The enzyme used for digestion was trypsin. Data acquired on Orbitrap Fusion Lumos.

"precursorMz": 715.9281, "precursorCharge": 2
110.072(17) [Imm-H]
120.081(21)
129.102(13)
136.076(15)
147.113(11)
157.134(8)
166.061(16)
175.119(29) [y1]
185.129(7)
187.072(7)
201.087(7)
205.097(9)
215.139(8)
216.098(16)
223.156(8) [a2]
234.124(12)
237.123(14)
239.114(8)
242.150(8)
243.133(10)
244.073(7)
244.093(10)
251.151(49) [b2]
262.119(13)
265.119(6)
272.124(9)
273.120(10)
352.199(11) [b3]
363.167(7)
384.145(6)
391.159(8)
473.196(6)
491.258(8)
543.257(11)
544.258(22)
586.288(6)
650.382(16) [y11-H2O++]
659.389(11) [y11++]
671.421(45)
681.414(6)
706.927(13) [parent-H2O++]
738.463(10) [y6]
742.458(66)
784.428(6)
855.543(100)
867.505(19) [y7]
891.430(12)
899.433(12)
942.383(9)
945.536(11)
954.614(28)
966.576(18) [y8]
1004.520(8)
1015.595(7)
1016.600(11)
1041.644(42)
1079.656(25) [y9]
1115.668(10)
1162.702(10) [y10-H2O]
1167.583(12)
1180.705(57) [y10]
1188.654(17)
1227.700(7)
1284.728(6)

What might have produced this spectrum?
* IHTLVESLIHLR | confident, 99%

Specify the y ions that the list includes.
y1, y6, y7, y8, y9, y10 and y11.

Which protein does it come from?
tRNA modification GTPase MnmE (mnmE, Q9KVY5), residues 155 to 166.

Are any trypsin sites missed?
None.